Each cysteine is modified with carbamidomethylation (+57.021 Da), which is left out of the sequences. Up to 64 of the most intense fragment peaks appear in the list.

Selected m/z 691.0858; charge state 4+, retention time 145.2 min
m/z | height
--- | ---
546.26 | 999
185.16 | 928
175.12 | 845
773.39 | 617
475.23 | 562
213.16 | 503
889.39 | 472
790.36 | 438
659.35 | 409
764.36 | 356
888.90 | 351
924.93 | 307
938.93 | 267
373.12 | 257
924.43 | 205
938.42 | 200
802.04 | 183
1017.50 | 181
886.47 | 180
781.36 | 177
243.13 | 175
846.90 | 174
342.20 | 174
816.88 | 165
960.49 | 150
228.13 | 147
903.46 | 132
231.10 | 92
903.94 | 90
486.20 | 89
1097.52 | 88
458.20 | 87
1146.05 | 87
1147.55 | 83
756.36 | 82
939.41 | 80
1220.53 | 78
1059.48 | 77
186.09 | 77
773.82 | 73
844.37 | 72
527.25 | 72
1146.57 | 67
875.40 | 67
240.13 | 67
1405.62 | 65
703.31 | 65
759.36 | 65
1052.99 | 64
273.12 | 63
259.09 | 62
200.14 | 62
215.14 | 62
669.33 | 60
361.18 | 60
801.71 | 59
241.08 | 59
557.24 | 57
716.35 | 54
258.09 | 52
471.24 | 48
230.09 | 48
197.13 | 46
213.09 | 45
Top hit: VLEEPCDILIPAAMEGVINLANADR with a calcium ion in place of two protons (+37.947 Da); the site is not settled (90%)
Organism: Ruegeria pomeroyi
Fragment assignments: y1 (175.12); y3 (361.18); y4 (475.23); y5 (546.26); y6 (659.35); y7 (773.39); y8 (886.47); y15^2+ (790.36); y16^2+ (846.90); y17^2+ (903.46); y19^2+ (1017.50); y20^2+ (1097.52); y21^2+ (1146.05); b2 (213.16); b3 (342.20); b4 (471.24); y2-NH3 (273.12); y4-NH3 (458.20); y7-NH3 (756.36); y15-H2O^2+ (781.36); b8-H2O (938.42); a2 (185.16); int AN (186.09); int IN-CO (200.14); int LE-CO (215.14); int IN (228.13); int PC-CO (230.09); int EE-CO (231.10); int PAA (240.13); int EE-H2O (241.08); int LE (243.13); int PC (258.09); int EE (259.09); int PCD (373.12); int PCDI (486.20)

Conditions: The study's record names Alteromonas macleodii and Ruegeria pomeroyi DSS-3. The sample: strain: DSS-3; material: cells; medium: acetate. Enzyme: trypsin. Run on Orbitrap Fusion.